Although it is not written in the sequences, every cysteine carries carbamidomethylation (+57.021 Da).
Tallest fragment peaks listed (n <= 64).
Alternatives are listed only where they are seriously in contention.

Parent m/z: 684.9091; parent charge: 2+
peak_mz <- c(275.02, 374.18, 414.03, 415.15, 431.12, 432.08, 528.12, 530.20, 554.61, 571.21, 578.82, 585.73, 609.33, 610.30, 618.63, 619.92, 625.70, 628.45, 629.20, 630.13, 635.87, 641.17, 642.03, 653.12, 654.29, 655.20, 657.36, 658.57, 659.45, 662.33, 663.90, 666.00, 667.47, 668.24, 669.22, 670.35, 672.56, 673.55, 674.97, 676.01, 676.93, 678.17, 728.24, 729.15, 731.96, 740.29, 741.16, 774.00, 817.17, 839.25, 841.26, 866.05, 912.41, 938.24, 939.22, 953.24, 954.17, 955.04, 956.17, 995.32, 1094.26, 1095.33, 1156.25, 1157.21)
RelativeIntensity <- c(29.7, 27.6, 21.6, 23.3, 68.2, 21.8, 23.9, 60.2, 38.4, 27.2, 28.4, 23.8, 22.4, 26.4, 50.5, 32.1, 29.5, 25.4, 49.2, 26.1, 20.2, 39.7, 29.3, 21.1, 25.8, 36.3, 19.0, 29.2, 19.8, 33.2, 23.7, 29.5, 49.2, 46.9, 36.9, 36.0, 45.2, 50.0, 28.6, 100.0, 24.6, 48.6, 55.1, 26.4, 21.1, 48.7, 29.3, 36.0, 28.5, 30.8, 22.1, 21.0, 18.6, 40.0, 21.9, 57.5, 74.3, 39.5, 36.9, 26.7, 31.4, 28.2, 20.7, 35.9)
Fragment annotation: 275.02 = y3 +GAK | 374.18 = y4 +V | 431.12 = y5 +G | 530.20 = y6 +V | 629.20 = y7 +V | 728.24 = y8 +V | 841.26 = y9 +L | 578.82 = y12(2+) +EAD | 528.12 = b5 | 641.17 = b6 +L | 740.29 = b7 +V | 839.25 = b8 +V | 938.24 = b9 +V | 995.32 = b10 +G | 414.03 = y5-NH3 | 676.01 = precursor-H2O(2+) | 432.08 = y5+i | 630.13 = y7+i | 729.15 = y8+i | 741.16 = b7+i | 939.22 = b9+i
Best hit: VLEADLVVVGVGAK [tentative]; or VLEADIVVVGVGAK [tentative]

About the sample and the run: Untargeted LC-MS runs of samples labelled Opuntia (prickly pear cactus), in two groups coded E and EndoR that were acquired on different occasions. Protein cleavage by trypsin. The fragmentation method was CID. MS2 resolution: low (0.5 m/z tolerance).